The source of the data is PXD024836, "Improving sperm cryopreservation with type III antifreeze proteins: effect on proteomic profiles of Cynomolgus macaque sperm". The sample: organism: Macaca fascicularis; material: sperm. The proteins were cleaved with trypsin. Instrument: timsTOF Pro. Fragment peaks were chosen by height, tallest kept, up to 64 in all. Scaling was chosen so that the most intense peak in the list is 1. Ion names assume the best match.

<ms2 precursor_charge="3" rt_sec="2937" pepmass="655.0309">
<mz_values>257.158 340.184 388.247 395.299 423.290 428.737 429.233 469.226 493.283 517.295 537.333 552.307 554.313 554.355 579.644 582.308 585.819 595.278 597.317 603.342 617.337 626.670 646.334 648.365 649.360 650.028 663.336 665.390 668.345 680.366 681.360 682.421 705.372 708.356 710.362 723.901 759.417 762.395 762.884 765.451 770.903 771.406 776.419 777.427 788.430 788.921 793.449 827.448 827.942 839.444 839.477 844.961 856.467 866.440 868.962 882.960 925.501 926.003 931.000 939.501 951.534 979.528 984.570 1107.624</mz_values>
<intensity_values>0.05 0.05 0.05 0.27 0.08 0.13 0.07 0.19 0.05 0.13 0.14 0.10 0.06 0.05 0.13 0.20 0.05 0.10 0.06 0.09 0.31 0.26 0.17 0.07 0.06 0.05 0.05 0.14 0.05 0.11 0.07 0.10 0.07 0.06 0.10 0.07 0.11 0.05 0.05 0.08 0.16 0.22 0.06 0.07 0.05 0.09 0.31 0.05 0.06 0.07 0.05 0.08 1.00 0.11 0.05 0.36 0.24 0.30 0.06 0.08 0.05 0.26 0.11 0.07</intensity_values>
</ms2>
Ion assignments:
- 388.247: y3 +LQK
- 517.295: y4 +E
- 646.334: y5 +E
- 759.417: y6 +I
- 856.467: y7 +P
- 428.737: y7^2
- 984.570: y8 +K
- 585.819: y9^2 +W
- 770.903: y12^2 +NQQ
- 827.448: y13^2 +I
- 868.962: y14^2 +T(-h2o)
- 579.644: y14^3
- 925.501: y15^2 +I
- 617.337: y15^3
- 423.290: b4
- 537.333: b5 +N
- 665.390: b6 +Q
- 793.449: b7 +Q
- 979.528: b8 +W
- 1107.624: b9 +K
- 554.313: b9^2
- 723.901: b12^2 +PIE
- 788.430: b13^2 +E
- 844.961: b14^2 +L
- 257.158: y2-H2O
- 839.444: y7-NH3
- 705.372: y11-NH3^2
- 762.395: y12-NH3^2
- 648.365: b6-NH3
- 776.419: b7-NH3
- 395.299: a4
- 765.451: a7
- 951.534: a8
- 649.360: precursor-NH3^3
- 340.184: internal-PIE
- 469.226: internal-PIEE
- 582.308: internal-PIEEL
- 710.362: internal-PIEELQ
- 771.406: y12^2+i
- 926.003: y15^2+i
ID: LIT(-h2o)INQQWKPIEELQK
Confidence: 90%
Could also be: -
Mods: dehydration on T3
Formula: C91H147N23O25
Matched intensity: 72%
Bonds covered: 14 of 15
Measured neutral mass: 1962.071 Da
Order not shown by the fragments: Q15-K16